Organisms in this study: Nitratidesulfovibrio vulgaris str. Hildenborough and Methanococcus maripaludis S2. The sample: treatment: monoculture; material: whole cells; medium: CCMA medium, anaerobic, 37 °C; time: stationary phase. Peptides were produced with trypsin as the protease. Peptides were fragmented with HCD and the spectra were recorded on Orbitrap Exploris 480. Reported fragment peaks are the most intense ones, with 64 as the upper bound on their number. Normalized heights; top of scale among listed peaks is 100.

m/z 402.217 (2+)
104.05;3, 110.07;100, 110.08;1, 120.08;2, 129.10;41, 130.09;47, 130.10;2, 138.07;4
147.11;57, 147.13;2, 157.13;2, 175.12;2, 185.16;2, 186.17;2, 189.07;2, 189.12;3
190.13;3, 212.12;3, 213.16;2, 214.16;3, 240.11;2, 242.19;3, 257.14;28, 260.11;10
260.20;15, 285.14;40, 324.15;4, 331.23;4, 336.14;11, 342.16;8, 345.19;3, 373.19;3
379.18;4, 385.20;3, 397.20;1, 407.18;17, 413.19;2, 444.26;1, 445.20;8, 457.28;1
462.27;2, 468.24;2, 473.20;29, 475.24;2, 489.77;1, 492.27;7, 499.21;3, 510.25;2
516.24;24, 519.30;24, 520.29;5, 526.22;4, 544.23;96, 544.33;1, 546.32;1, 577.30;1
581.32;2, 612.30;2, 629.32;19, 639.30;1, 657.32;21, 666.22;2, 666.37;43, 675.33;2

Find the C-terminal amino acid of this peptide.
K, lysine.

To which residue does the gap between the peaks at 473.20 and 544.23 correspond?
Gap of 71.03 observed, consistent with residue mass 71.04 for alanine (A).

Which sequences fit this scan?
HFGMAIK
Assignment confidence: 99%

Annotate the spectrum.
{"imm(M)": 104.05, "imm(H)": 110.07, "imm(F)": 120.08, "y1-H2O": 129.10, "y1-NH3": 130.09, "y1": 147.11, "int GM": 189.07, "y2-H2O": 242.19, "a2": 257.14, "int GMA": 260.11, "y2": 260.20, "b2": 285.14, "b3-H2O": 324.15, "y3": 331.23, "int FGM": 336.14, "b3": 342.16, "int GMAI": 373.19, "int FGMA": 407.18, "a4": 445.20, "y4": 462.27, "b4": 473.20, "a5": 516.24, "y5": 519.30, "b5-H2O": 526.22, "b5": 544.23, "a6": 629.32, "b6": 657.32, "y6": 666.37}

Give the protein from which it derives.
3-dehydroquinate synthase (aroB', Q6M1B0, Methanococcus maripaludis), residues 349 to 355.

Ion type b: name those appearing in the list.
b2, b3, b4, b5 and b6.

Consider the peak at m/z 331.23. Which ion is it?
The peak at m/z 331.23 is the ion y3, which here means the last 3 residues (AIK), charge 1+.